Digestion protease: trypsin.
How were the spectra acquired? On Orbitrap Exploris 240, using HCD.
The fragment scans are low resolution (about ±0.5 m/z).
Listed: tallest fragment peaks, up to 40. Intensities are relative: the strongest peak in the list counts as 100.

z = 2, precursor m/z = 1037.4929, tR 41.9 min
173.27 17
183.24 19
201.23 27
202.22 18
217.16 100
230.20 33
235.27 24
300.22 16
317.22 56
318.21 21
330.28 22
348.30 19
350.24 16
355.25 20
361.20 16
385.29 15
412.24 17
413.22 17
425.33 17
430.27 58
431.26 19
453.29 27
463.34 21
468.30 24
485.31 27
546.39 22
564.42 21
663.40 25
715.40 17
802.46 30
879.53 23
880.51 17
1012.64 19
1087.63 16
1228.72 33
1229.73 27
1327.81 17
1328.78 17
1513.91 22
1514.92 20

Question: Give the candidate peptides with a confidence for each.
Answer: LSNDMGEVSYVSLDHPIPT
Probability correct: 0.99

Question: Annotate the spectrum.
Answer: a2 (173.27); b2-H2O (183.24); b2 (201.23); y2 (217.16); y3 (330.28); b4-H2O (412.24); b4 (430.27); b4 13C (431.26); y5-H2O (546.39); y5 (564.42); y8 (879.53); y11 (1228.72); y11 13C (1229.73); y12 (1327.81); y12 13C (1328.78); y14 (1513.91); y14 13C (1514.92)

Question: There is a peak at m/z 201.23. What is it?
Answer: The peak at m/z 201.23 is the ion b2, which here means the first 2 residues (LS), charge 1+.

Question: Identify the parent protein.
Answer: Hexamerin 70b (Hex70b, Q6J4Q1), residues 274 to 292.

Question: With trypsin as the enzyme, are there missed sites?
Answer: It has none.